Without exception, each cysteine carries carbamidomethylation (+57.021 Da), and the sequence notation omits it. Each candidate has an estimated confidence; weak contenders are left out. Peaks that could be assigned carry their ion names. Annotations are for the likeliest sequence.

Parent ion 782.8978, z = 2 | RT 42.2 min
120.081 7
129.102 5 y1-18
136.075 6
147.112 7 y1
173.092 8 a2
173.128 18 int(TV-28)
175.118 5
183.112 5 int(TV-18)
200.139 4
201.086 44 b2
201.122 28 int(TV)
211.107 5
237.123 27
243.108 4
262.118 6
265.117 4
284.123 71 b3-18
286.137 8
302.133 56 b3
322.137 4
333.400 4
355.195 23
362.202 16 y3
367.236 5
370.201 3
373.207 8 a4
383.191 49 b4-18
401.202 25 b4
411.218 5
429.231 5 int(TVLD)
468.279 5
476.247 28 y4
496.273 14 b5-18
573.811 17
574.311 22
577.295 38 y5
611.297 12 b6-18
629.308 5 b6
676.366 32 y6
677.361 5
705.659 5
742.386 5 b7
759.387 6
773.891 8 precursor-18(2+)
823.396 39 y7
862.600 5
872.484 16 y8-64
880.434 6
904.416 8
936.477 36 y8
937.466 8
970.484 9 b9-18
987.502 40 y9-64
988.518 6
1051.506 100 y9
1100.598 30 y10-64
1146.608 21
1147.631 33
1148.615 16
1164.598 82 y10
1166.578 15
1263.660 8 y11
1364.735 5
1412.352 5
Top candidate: AETVLDLM[Oxidation]VTNSQK, secure, 99%
Theoretical neutral mass: 1563.7814 Da
Intensity explained: 73%
Species: Homo sapiens
Measured neutral mass: 1563.781 Da
Residues the ladder does not order: A1-E2, S12-Q13

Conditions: The sample is from Homo sapiens. Digestion enzyme: trypsin. MS2 fragmentation method: HCD.